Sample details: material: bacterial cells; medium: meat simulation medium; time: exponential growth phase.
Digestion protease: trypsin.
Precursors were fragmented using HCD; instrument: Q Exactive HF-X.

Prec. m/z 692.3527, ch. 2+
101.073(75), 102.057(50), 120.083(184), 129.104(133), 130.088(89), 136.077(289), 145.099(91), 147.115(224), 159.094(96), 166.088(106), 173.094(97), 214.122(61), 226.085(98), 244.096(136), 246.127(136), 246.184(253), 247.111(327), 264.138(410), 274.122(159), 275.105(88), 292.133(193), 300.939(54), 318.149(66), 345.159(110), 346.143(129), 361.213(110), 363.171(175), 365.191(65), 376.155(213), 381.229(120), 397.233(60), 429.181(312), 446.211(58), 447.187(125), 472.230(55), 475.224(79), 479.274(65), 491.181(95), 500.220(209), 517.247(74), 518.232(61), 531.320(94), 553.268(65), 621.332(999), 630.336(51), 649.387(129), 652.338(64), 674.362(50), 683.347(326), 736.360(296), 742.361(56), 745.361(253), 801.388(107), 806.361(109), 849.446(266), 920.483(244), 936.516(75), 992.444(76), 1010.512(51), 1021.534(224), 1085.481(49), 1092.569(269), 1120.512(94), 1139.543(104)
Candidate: (+26.02)-QHATAIDPYDVK (confidence 0.85)
Explained intensity: 47%
Bond coverage: 9 of 11
Precursor neutral mass: 1382.691 Da
Residues the ladder does not order: Q1-H2, P8-Y9
Peak labels:
- 101.073: imm. Q
- 129.104: y1-H2O
- 130.088: y1-NH3
- 136.077: imm. Y
- 145.099: internal AT-CO
- 147.115: y1
- 173.094: internal AT
- 246.184: y2
- 361.213: y3
- 376.155: internal DPY
- 475.224: internal PYDV
- 491.181: internal DPYD
- 621.332: y5
- 683.347: parent-H2O++
- 736.360: y6
- 849.446: y7
- 920.483: y8
- 1021.534: y9
- 1092.569: y10
- 1120.512: b10-H2O